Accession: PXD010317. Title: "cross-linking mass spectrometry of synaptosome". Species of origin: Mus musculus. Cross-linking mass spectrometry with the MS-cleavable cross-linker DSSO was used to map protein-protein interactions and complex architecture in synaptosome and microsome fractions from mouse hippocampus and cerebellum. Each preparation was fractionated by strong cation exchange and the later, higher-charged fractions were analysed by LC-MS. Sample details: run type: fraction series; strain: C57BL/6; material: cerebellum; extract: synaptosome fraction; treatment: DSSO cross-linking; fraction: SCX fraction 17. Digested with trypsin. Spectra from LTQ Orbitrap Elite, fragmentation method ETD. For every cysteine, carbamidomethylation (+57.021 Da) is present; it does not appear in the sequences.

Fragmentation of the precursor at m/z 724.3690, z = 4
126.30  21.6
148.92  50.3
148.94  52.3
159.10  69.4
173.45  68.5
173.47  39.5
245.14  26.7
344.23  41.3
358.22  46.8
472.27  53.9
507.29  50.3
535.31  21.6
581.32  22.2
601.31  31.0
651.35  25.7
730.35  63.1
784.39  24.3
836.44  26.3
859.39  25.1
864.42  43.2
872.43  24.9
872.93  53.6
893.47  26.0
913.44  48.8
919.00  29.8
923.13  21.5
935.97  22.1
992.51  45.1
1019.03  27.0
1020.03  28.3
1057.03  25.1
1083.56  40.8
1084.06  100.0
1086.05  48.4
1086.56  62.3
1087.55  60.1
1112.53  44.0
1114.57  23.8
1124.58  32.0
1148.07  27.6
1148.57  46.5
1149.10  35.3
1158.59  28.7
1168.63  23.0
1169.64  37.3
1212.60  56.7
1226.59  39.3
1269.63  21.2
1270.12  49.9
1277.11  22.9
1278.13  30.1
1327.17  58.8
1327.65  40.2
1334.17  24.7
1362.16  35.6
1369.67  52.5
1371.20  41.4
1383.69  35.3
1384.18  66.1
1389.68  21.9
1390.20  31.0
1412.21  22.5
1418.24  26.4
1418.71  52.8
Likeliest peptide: TLQSEPLPERLEVNGREAEEENLNK 90%
Formula: C121H200N36O46 | Calculated monoisotopic mass: 2893.4417 Da | Bond coverage: 8 of 24 | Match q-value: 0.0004 | Protein: Double-stranded RNA-binding protein Staufen homolog 1 (Stau1, Q9Z108) | Location: 71-95 | Stretches of unproven order: T1-R10, L11-R16, E17-A18, N24-K25
Annotated peaks:
1084.06,c19++ 13C
730.35,z6
1212.60,c21++
472.27,z4
1270.12,c22++ 13C
358.22,z3
1148.57,c20++ 13C
864.42,z15++
1083.56,c19++
601.31,z5
919.00,c16++
1148.07,c20++
1019.03,c18++
245.14,z2
859.39,z7
1168.63,c10
1269.63,c22++